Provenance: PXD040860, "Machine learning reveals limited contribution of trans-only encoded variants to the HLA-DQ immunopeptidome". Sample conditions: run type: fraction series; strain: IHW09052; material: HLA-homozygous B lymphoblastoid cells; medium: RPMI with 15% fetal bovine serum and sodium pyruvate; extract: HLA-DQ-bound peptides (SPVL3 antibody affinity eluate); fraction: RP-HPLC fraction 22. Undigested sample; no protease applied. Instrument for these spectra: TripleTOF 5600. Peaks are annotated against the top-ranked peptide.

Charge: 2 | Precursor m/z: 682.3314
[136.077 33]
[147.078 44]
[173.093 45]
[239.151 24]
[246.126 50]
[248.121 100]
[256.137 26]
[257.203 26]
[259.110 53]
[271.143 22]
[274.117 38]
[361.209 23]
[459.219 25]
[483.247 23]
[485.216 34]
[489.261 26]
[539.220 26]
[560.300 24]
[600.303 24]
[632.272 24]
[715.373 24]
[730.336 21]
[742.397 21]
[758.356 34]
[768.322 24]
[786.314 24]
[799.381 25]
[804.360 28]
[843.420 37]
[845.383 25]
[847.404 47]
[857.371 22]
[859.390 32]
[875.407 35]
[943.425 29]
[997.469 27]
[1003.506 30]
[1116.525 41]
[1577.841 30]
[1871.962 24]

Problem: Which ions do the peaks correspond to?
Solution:
| m/z | ion |
|---|---|
| 147.078 | y1 |
| 246.126 | a2 |
| 248.121 | y2 |
| 274.117 | b2 |
| 361.209 | y3 |
| 489.261 | y4 |
| 560.300 | y5 |
| 632.272 | b6 |
| 715.373 | y7-NH3 |
| 804.360 | b8 |
| 847.404 | y8 |
| 857.371 | b9-H2O |
| 1116.525 | b11 |

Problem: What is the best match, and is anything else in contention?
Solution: SWTAADTAAQITQ 90%

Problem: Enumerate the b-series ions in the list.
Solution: b2, b6, b8 and b11.

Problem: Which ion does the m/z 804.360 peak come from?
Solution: The ion at m/z 804.360 is b8, corresponding to the first 8 residues (SWTAADTA), charge 1+.